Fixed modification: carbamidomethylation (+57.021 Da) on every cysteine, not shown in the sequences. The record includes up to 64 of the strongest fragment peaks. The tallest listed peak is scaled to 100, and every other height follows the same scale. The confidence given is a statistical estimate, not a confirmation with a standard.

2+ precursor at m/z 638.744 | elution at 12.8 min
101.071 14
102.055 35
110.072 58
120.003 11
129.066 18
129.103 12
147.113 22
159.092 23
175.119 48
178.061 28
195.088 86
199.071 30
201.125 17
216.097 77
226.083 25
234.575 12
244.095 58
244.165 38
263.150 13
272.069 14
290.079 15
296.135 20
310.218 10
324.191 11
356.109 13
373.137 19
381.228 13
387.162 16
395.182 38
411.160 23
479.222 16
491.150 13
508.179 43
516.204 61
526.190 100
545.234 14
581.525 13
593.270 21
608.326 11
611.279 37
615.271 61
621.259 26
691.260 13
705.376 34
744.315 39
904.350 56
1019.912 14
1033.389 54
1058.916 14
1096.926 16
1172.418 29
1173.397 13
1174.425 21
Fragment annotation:
175.119 y1
387.162 y3
516.204 y4
615.271 y5
744.315 y6
904.350 y7
1033.389 y8
244.095 b2
373.137 b3
226.083 b2-18
356.109 b3-17
216.097 a2
102.055 E immonium
Sequences that fit:
1. NEECEVEN(-17.03)DR | 0.75
Measured neutral mass: 1275.473 Da

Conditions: Proteolytic enzyme: trypsin. Fragmentation type: HCD.